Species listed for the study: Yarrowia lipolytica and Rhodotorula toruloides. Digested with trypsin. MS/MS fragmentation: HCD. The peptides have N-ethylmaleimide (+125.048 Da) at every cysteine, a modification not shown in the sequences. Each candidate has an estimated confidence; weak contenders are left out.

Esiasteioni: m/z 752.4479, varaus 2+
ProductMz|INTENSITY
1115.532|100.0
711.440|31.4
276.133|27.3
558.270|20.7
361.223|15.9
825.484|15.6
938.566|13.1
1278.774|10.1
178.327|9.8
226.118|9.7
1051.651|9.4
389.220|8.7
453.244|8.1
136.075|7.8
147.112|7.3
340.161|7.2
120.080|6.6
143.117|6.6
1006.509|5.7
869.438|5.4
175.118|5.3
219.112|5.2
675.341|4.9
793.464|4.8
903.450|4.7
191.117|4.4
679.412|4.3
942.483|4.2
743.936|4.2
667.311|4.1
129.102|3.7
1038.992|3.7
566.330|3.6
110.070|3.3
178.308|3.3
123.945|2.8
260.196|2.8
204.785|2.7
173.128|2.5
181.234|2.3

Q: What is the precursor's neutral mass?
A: Neutral mass = 2 × (m/z − 1.00728) = 1502.881 Da.

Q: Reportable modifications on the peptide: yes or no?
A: None to report.

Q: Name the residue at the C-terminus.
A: Residue: lysine (K).

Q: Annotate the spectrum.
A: 147.112 y1+ +K | 260.196 y2+ +L | 711.440 y7+ | 825.484 y8+ +N | 938.566 y9+ +L | 1051.651 y10+ +L | 1278.774 y12+ +NL | 226.118 b2+ +PQ | 340.161 b3+ +N | 453.244 b4+ +L | 566.330 b5+ +L | 679.412 b6+ +L | 793.464 b7+ +N | 129.102 y1-H2O+ | 743.936 precursor-NH3++

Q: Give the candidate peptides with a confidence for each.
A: PQNLLLNPPTGVLK [confident]

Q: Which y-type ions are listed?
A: y1, y2, y7, y8, y9, y10 and y12.

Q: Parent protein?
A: BY PROTMAP: gi|472586288|gb|EMS23816.1| glycogen synthase kinase 3 beta [Rhodosporidium toruloides NP11] (FGENESH: predicted gene_12.171, A0A0K3CNT7, Rhodotorula toruloides), residues 299 to 312; number of other genes with the same peptide: 3.

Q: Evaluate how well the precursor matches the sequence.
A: Since the calculated m/z is 752.4483, the error works out to -0.5 ppm.